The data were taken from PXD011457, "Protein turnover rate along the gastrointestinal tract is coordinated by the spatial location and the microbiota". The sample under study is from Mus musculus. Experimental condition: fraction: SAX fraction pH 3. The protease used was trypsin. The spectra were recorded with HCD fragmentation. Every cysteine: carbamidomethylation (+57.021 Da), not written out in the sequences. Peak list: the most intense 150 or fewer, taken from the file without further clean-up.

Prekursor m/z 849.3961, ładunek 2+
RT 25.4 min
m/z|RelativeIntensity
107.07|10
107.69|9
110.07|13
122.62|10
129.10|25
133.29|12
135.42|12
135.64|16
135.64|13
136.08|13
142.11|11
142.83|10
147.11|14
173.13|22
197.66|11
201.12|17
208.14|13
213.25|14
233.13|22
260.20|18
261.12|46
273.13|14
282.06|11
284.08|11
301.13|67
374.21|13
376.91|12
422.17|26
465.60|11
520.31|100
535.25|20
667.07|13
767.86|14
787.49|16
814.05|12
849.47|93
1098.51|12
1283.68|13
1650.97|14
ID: YHYKEEAEIICDK
Assignment confidence: 90%
Other possibilities: none found
Theoretical neutral mass: 1696.7767 Da
Bonds covered: 5 of 12
Species: Mus musculus
Observed mass: 1696.778 Da
Interpreted peaks:
147.11: y1
422.17: y3
535.25: y4
767.86: y12++
301.13: b2
129.10: y1-H2O
273.13: a2
110.07: Imm-H
136.08: Imm-Y